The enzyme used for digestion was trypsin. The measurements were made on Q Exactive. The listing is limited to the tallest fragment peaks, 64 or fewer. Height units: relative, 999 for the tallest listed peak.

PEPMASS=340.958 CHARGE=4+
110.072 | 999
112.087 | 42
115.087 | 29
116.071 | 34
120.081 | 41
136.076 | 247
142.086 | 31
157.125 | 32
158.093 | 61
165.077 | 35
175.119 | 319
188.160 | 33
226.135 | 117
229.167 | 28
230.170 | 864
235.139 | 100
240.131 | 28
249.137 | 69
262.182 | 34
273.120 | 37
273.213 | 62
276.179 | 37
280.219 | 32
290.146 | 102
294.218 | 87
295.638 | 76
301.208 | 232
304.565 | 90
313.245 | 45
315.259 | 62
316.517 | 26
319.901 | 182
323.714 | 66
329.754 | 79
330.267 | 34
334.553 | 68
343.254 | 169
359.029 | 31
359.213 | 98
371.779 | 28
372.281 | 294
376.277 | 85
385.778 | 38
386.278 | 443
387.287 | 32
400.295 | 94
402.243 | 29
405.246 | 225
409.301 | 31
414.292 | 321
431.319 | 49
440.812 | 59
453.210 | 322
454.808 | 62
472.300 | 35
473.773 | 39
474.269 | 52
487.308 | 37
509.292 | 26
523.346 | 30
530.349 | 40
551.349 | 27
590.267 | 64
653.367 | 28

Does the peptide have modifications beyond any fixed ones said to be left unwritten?
Yes: a TMT 6/10/11-plex tag on the N-terminus and a TMT 6/10/11-plex tag on K3.

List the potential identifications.
  (tmt)-ALK(tmt)HYDR, 0.99

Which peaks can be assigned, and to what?
110.072 is immonium H, 112.087 is immonium R-NH3, 136.076 is immonium Y, 158.093 is y1-NH3+, 175.119 is y1+, 230.170 is intact tag, 273.120 is y2-NH3+, 273.213 is a1+, 290.146 is y2+, 295.638 is y4++, 301.208 is b1+, 316.517 is y5+++, 386.278 is b3++, 414.292 is b2+, 453.210 is y3+, 454.808 is b4++, 474.269 is y5++, 590.267 is y4+

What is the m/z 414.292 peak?
m/z 414.292: b2+, the first 2 residues (AL), charge 1+.

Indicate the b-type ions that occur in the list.
b1, b2, b3 and b4.

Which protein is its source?
Stress-induced-phosphoprotein 1 (Stip1, Q60864), residues 244 to 250.

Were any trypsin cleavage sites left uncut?
The missed-cleavage count is 1, with no cut after K3.